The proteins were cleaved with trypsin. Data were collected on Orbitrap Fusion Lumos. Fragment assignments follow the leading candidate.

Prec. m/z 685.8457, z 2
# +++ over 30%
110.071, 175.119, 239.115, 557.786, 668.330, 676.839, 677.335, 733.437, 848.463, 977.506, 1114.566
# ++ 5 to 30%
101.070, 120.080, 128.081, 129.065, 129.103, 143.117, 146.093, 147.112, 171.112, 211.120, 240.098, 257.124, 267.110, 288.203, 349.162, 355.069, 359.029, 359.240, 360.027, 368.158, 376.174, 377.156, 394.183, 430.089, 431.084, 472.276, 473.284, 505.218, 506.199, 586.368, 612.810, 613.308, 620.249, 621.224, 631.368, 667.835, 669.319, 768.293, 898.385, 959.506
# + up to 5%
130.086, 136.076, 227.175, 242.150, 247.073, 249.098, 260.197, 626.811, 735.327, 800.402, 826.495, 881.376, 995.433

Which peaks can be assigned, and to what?
101.070 a1; 110.071 imm H; 120.080 imm F; 175.119 y1; 239.115 b2-H2O; 240.098 b2-NH3; 249.098 internal-HE-H2O; 257.124 b2; 267.110 internal-HE; 288.203 y2; 359.240 y3; 376.174 b3-H2O; 377.156 b3-NH3; 394.183 b3; 473.284 y4; 505.218 b4-H2O; 506.199 b4-NH3; 557.786 y9²⁺; 586.368 y5; 612.810 y10-H2O²⁺; 613.308 y10-NH3²⁺; 621.224 b5-NH3; 676.839 precursor-H2O²⁺; 677.335 precursor-NH3²⁺; 733.437 y6; 768.293 b6-NH3; 848.463 y7; 881.376 b7-NH3; 977.506 y8; 1114.566 y9

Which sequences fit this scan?
QQHEDFINAIR
Confidence: 99%

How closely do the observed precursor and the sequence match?
The deviation from the calculated m/z of 685.8442 is +2.2 ppm.

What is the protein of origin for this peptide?
Zinc finger C2HC domain-containing protein 1B (ZC2HC1B, Q5TFG8), residues 81 to 91.